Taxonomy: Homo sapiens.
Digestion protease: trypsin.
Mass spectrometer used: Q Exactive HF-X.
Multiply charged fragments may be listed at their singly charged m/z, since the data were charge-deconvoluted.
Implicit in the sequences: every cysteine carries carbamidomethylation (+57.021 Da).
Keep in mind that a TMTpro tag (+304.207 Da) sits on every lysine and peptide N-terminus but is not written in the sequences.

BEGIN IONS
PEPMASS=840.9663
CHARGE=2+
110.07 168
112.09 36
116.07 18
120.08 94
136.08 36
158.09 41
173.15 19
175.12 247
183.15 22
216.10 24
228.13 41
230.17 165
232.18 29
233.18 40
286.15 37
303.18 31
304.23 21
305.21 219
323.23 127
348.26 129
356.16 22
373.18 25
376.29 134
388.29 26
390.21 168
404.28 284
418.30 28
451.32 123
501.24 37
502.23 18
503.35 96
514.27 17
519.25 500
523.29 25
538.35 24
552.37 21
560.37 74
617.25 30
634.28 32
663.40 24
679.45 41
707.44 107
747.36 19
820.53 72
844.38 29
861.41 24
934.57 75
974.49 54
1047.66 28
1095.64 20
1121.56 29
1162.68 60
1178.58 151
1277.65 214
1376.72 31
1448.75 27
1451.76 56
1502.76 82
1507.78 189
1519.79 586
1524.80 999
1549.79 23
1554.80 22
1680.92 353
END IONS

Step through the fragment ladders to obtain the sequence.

Converting the precursor at m/z 840.9663 (2+) to neutral mass gives 1679.918 Da.

y ions read from the C-terminal end; the starting point is water plus a proton (19.018):
y1 175.12: +156.10 = R
y2 303.18: +128.06 = Q
y3 390.21: +87.03 = S
y4 519.25: +129.04 = E
y5 634.28: +115.03 = D
y6 747.36: +113.08 = L/I
y7 861.41: +114.05 = N
y8 974.49: +113.08 = L/I
y9 1121.56: +147.07 = F
y10 1178.58: +57.02 = G
y11 1277.65: +99.07 = V
Delta mass, final y ion to intact peptide (MH+): 403.28 = V with the terminal +304.21

From a start of one proton (1.007), the b ions read from the N-terminal end:
b1 404.28: +403.27 = V with the terminal +304.21
b2 503.35: +99.07 = V
b3 560.37: +57.02 = G
b4 707.44: +147.07 = F
b5 820.53: +113.09 = L/I
b6 934.57: +114.04 = N
b7 1047.66: +113.09 = L/I
b8 1162.68: +115.02 = D

For the matched peptide, VVGFLNIDESQR, the calculated mass is 1679.917 Da. The steps do not tell L from I, so the letters chosen there are not shown by the ladders.

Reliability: confident
Marked peaks: 112.09 [imm R-NH3], 120.08 [imm F], 158.09 [y1-NH3+], 175.12 [y1+], 216.10 [int(SQ)], 228.13 [int(LN)], 286.15 [y2-NH3+], 303.18 [y2+], 305.21 [intact tag], 373.18 [y3-NH3+], 376.29 [a1+], 390.21 [y3+], 404.28 [b1+], 501.24 [y4-H2O+], 502.23 [y4-NH3+], 503.35 [b2+], 519.25 [y4+], 560.37 [b3+], 617.25 [y5-NH3+], 634.28 [y5+], 679.45 [a4+], 707.44 [b4+], 747.36 [y6+], 820.53 [b5+], 844.38 [y7-NH3+], 861.41 [y7+], 934.57 [b6+], 974.49 [y8+], 1047.66 [b7+], 1121.56 [y9+], 1162.68 [b8+], 1178.58 [y10+], 1277.65 [y11+], 1680.92 [prec+]